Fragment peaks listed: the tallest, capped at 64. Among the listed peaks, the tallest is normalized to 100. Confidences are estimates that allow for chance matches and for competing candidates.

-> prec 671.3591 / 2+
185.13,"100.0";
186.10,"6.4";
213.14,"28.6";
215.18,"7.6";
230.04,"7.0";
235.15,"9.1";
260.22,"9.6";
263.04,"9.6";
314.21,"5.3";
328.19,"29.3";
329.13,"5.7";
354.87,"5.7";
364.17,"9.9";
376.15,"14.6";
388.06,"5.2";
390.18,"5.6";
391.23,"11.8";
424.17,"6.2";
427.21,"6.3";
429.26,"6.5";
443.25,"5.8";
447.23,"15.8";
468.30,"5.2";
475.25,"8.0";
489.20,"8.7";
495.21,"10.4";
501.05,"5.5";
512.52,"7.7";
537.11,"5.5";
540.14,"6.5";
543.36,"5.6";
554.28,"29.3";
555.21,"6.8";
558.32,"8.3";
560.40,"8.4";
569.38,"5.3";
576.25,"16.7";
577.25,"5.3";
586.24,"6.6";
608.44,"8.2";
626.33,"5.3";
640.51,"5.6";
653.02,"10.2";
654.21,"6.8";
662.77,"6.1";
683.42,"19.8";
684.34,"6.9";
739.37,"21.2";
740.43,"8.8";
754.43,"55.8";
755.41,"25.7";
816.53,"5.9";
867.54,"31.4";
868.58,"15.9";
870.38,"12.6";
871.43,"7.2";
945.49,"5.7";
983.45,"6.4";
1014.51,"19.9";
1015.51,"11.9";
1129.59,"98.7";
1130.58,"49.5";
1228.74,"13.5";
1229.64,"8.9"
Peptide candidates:
1. LVDFLAEYMIK [almost certain, 99%]
Elemental formula: C64H100N12O17S
Monoisotopic mass: 1340.7050 Da
Explained intensity: 65%
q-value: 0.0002
Order not shown by the fragments: I10-K11
Fragment ions:
* 185.13 = a2
* 213.14 = b2
* 260.22 = y2
* 328.19 = b3
* 391.23 = y3
* 447.23 = a4
* 475.25 = b4
* 554.28 = y4
* 555.21 = y4 isotope
* 560.40 = a5
* 683.42 = y5
* 684.34 = y5 isotope
* 754.43 = y6
* 755.41 = y6 isotope
* 867.54 = y7
* 868.58 = y7 isotope
* 1014.51 = y8
* 1015.51 = y8 isotope
* 1129.59 = y9
* 1130.58 = y9 isotope
* 1228.74 = y10
* 1229.64 = y10 isotope

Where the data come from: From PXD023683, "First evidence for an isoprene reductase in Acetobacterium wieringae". The sample: organism: enrichment culture (Acetobacterium wieringae and Comamonas sp.); material: cells; medium: H2/bicarbonate minimal medium; treatment: isoprene; time: 10 days. Proteins were proteolysed with trypsin. Peptides were fragmented with HCD and the spectra were recorded on Orbitrap Fusion Lumos. Low-resolution MS/MS; allow 0.5 m/z on fragment masses.